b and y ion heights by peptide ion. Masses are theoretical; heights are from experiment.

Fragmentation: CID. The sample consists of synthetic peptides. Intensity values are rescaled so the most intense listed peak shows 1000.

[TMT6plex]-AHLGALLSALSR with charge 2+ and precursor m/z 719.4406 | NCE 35
-----
262.151 / 20 y2+
301.207 / 250 b1+
375.235 / 30 y3+
396.750 / 230 b6++
438.266 / 480 b2+
444.269 / 20 y9++
446.272 / 40 y4+
453.292 / 110 b7++
496.808 / 60 b8++
500.811 / 10 y10++
532.327 / 40 b9++
533.304 / 130 y5+
551.350 / 310 b3+
569.341 / 110 y11++
588.869 / 50 b10++
608.372 / 130 b4+
632.385 / 180 b11++
646.388 / 160 y6+
679.409 / 280 b5+
759.472 / 380 y7+
792.493 / 180 b6+
830.509 / 140 y8+
887.531 / 1000 y9+
905.577 / 190 b7+
992.609 / 50 b8+
1000.615 / 610 y10+
1063.646 / 60 b9+
1137.674 / 490 y11+
1176.730 / 60 b10+
1263.762 / 100 b11+
-----

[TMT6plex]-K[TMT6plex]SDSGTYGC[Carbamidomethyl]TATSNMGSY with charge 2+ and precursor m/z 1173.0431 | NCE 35
-----
457.175 / 38 y4+
571.218 / 62 y5+
587.428 / 88 b1+
658.250 / 38 y6+
674.460 / 62 b2+
707.855 / 100 b9++
758.379 / 150 b10++
759.298 / 38 y7+
789.487 / 587 b3+
793.898 / 188 b11++
830.335 / 50 y8+
844.422 / 188 b12++
876.519 / 112 b4+
887.938 / 125 b13++
931.383 / 75 y9+
933.541 / 75 b5+
944.959 / 1000 b14++
1010.479 / 513 b15++
1034.588 / 125 b6+
1038.990 / 175 b16++
1082.506 / 513 b17++
1091.413 / 238 y10+
1148.435 / 50 y11+
1197.652 / 100 b7+
1254.673 / 112 b8+
1311.498 / 25 y12+
1412.546 / 25 y13+
1414.704 / 38 b9+
1469.567 / 25 y14+
1515.751 / 75 b10+
1556.599 / 38 y15+
1586.788 / 162 b11+
1687.836 / 75 b12+
1774.868 / 25 b13+
-----

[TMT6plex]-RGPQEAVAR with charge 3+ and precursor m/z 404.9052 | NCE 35
-----
173.116 / 70 y3++
175.119 / 290 y1+
193.639 / 70 b1++
208.634 / 90 y4++
222.150 / 60 b2++
246.156 / 200 y2+
270.676 / 90 b3++
273.156 / 30 y5++
334.706 / 130 b4++
337.185 / 20 y6++
345.224 / 230 y3+
385.711 / 250 y7++
386.271 / 1000 b1+
399.227 / 620 b5++
414.222 / 10 y8++
416.262 / 380 y4+
434.746 / 440 b6++
443.293 / 40 b2+
484.280 / 950 b7++
519.798 / 640 b8++
540.346 / 230 b3+
545.304 / 320 y5+
673.363 / 50 y6+
770.416 / 40 y7+
827.437 / 50 y8+
-----

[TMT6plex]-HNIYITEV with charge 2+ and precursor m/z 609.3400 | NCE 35
-----
247.129 / 39 y2+
348.177 / 158 y3+
367.229 / 13 b1+
379.213 / 118 b4++
435.755 / 263 b5++
461.261 / 53 y4+
481.272 / 26 b2+
486.279 / 184 b6++
550.801 / 1000 b7++
594.356 / 237 b3+
624.324 / 53 y5+
757.419 / 184 b4+
870.503 / 566 b5+
971.551 / 184 b6+
-----

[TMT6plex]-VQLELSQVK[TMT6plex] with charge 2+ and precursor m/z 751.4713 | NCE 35
-----
329.239 / 434 b1+
376.276 / 842 y1+
457.297 / 605 b2+
475.344 / 540 y2+
523.326 / 13 y7++
570.381 / 395 b3+
587.356 / 26 y8++
603.403 / 316 y3+
690.435 / 1000 y4+
699.424 / 1000 b4+
803.519 / 776 y5+
812.508 / 566 b5+
899.540 / 224 b6+
932.561 / 566 y6+
1027.599 / 447 b7+
1045.646 / 421 y7+
1126.667 / 697 b8+
1173.704 / 671 y8+
-----

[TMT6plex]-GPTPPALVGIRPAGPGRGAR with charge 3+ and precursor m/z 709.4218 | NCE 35
-----
230.143 / 71 y4++
287.192 / 71 b1+
485.292 / 143 b3+
632.373 / 71 y13++
644.901 / 643 b11++
670.374 / 214 y7+
679.398 / 143 b5+
688.915 / 1000 y14++
693.427 / 428 b12++
728.945 / 71 b13++
750.435 / 143 b6+
757.456 / 143 b14++
821.487 / 286 y17++
838.464 / 214 y9+
863.519 / 143 b7+
872.010 / 143 y18++
912.544 / 357 b17++
920.537 / 214 y19++
941.055 / 143 b18++
962.587 / 143 b8+
976.573 / 286 b19++
-----